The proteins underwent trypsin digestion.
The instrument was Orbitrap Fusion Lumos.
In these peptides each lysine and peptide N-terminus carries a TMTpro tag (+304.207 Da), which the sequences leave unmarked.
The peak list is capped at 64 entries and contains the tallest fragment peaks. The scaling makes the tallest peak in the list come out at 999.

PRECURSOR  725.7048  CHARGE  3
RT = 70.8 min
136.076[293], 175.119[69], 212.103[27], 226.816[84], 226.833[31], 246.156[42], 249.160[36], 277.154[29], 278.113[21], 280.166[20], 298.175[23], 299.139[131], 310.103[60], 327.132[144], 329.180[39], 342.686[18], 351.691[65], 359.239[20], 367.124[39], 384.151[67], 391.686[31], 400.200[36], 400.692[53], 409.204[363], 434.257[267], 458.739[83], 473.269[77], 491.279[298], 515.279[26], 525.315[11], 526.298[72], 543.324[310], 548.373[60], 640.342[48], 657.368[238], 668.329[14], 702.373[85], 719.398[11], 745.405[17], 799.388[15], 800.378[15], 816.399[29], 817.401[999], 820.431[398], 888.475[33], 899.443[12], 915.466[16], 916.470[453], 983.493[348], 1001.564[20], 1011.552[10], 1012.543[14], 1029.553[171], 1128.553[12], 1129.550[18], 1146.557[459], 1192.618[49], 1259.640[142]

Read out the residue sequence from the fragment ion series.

Converting the precursor at m/z 725.7048 (3+) to neutral mass gives 2174.093 Da.

y series, reading in from the C-terminus, initial value water plus a proton (19.018):
y1 175.119: +156.101 = R
y2 246.156: +71.037 = A
y3 359.239: +113.083 = L/I
y5 543.324: +184.085 = maybe P + S; order not shown
y6 657.368: +114.044 = N
y7 820.431: +163.063 = Y
y8 983.493: +163.062 = Y
y9 1146.557: +163.064 = Y
y10 1259.640: +113.083 = L/I
Remaining mass between the last y ion and MH+: 915.46 = residues left unassigned

b-ion ladder, read starting at the N-terminus, from a single proton (1.007):
b1 434.257: +433.250 = E with the terminal +304.21
b2 491.279: +57.022 = G
b4 702.373: +211.094 = maybe N + P; order not shown
b5 817.401: +115.028 = D
b6 916.470: +99.069 = V
b7 1029.553: +113.083 = L/I
b8 1192.618: +163.065 = Y

Putting the steps together: EG(211.094 Da)DVLYYYN(184.085 Da)LAR. This is not a full sequence. Read L as L or I.

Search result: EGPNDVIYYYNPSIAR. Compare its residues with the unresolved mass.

- PN: calculated 211.096, observed 211.094
- PS: calculated 184.085, observed 184.085
Total: 2174.097 Da calculated, 2174.093 Da from the precursor.

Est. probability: 0.99
What each peak is: 136.076 [imm Y]; 175.119 [y(1)]; 212.103 [PN internal]; 246.156 [y(2)]; 249.160 [IY-CO internal]; 277.154 [IY internal]; 278.113 [YN internal]; 280.166 [PSI-H2O internal]; 298.175 [PSI internal]; 299.139 [YY-CO internal]; 327.132 [YY internal]; 359.239 [y(3)]; 384.151 [GPND internal]; 434.257 [b(1)]; 473.269 [b(2)-H2O]; 491.279 [b(2)]; 525.315 [y(5)-H2O]; 526.298 [y(5)-NH3]; 543.324 [y(5)]; 640.342 [y(6)-NH3]; 657.368 [y(6)]; 702.373 [b(4)]; 799.388 [b(5)-H2O]; 800.378 [b(5)-NH3]; 817.401 [b(5)]; 820.431 [y(7)]; 888.475 [a(6)]; 899.443 [b(6)-NH3]; 916.470 [b(6)]; 983.493 [y(8)]; 1001.564 [a(7)]; 1029.553 [b(7)]; 1128.553 [y(9)-H2O]; 1146.557 [y(9)]; 1192.618 [b(8)]; 1259.640 [y(10)]